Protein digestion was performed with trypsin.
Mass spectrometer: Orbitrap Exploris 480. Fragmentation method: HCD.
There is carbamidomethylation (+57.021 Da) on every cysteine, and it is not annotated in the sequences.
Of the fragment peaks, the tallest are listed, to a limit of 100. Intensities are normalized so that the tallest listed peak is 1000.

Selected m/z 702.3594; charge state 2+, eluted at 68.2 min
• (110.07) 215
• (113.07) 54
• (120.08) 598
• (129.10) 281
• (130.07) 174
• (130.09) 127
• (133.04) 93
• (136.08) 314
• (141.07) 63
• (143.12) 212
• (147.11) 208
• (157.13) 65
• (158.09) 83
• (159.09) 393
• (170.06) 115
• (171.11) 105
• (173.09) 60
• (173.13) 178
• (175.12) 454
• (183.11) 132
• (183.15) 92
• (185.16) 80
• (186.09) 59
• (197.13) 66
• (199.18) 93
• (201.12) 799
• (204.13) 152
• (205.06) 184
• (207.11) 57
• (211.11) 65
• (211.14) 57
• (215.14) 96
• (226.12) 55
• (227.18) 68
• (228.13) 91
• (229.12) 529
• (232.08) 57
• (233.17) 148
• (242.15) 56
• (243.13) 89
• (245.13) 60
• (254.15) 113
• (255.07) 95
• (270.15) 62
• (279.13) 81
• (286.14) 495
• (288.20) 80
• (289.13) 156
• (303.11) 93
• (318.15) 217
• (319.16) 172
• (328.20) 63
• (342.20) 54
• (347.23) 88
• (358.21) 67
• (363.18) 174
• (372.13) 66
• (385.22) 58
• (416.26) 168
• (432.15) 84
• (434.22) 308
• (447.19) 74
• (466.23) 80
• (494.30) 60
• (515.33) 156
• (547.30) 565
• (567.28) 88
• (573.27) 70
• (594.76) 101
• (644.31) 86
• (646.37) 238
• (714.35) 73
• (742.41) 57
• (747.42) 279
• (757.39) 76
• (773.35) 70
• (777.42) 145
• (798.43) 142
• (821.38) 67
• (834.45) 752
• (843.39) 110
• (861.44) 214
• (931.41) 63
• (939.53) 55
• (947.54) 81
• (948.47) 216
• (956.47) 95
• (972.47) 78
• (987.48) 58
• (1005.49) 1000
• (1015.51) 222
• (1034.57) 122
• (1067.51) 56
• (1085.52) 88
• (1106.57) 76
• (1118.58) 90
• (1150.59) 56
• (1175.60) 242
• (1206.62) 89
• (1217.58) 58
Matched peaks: 175.12 is y1 +R | 288.20 is y2 +I | 416.26 is y3 +Q | 515.33 is y4 +V | 861.44 is y6 +CW | 948.47 is y7 +S | 1005.49 is y8 +G | 1118.58 is y9 +L | 1175.60 is y10 +G | 229.12 is b2 +DL | 286.14 is b3 +G | 158.09 is y1-NH3 | 466.23 is y7-NH3++ | 987.48 is y8-H2O | 211.11 is b2-H2O | 201.12 is a2 | 228.13 is int(GLG) | 133.04 is immonium C(cam) | 159.09 is immonium W
Sequence: DLGLGSCWVQIR
Assignment confidence: secure
Modifications: only the fixed ones
Monoisotopic mass: 1402.7027 Da
Intensity explained: 34%
Cleavages seen: 9 of 11
Residues the ladder does not order: D1-L2, C7-W8